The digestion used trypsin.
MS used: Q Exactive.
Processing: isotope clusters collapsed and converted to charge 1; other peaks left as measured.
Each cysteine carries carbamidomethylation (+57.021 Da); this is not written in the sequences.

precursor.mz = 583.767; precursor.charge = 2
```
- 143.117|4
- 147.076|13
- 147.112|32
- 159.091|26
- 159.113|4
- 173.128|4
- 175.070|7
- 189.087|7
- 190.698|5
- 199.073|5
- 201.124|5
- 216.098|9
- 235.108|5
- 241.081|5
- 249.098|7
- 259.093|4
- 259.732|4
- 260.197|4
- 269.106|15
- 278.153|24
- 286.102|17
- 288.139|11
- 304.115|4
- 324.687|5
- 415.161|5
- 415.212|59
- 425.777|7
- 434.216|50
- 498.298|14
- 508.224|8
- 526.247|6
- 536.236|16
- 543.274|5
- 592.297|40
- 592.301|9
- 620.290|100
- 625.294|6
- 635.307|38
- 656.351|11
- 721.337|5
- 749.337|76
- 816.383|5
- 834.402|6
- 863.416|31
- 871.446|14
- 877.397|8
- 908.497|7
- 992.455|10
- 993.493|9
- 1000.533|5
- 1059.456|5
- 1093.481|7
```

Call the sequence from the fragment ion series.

The precursor has m/z 583.767 and charge 2+, which gives a neutral mass of 1165.519 Da.

y ions: C-terminus first, starting mass water plus a proton (19.018):
y1 147.112: +128.094 = K
y2 278.153: +131.041 = M
y4 536.236: +258.083 = a mass that would fit E + E
y5 635.307: +99.071 = V
y7 863.416: +228.109 = a gap (could be D + L/I, or E + V, or M + P, in either order)
y8 992.455: +129.039 = E
From the last y ion to the intact peptide (MH+): 174.07 = a mass that would fit S + S

b series, read from the N-terminus, beginning at a proton (1.007):
b2 175.070: +174.063 = a mass that would fit S + S
b3 304.115: +129.045 = E

What the steps support is <174.063>E<228.109>V<258.083>MK; they leave the rest open.

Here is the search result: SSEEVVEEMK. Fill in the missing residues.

SS weighs 174.064, for the gap of 174.063.
EV weighs 228.111, for the gap of 228.109.
EE weighs 258.085, for the gap of 258.083.
Its calculated mass is 1165.517 Da, and the precursor gives 1165.519.

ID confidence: 0.99
Assigned peaks: {"147.112": "y1", "278.153": "y2", "536.236": "y4", "635.307": "y5", "863.416": "y7", "992.455": "y8", "175.070": "b2", "304.115": "b3", "286.102": "b3-H2O", "147.076": "a2"}